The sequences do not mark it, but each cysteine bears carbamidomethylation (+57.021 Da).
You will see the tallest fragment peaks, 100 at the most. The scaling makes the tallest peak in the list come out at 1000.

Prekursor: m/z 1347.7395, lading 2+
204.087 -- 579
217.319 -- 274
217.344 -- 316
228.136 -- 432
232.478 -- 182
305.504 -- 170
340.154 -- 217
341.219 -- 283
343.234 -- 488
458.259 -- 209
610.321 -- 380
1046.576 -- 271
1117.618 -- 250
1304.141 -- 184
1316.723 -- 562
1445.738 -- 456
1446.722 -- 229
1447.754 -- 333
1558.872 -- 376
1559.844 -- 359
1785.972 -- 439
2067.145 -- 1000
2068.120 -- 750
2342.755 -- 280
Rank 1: NLLGTEPALNLLEAQAGTGFIIDPVK [0.90]
Modifications: none | Calculated mass: 2693.4640 Da | Error: +0.2 ppm | Matched intensity: 61% | Bonds covered: 11 of 25 | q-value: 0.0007 | Precursor neutral mass: 2693.464 Da | Order not fixed by the main ion series: N1-L2, G4-E6, P7-L9, N10-L11, A14-Q15, G17-I22, P24-K26
Interpreted peaks:
228.136: b2
341.219: b3
343.234: y3
458.259: y4
610.321: b6-H2O
1046.576: y10
1117.618: y11
1316.723: y13
1445.738: y14
1558.872: y15
1559.844: b15-H2O
1785.972: y17
2067.145: y20

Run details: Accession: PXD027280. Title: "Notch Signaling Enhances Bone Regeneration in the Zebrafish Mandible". Organism: Danio rerio. The sample: material: regenerating mandible tissue. Peptides were produced with trypsin as the protease. Measurements were performed with Q Exactive HF as the instrument. The software merged each recognised isotope cluster into one peak at charge 1.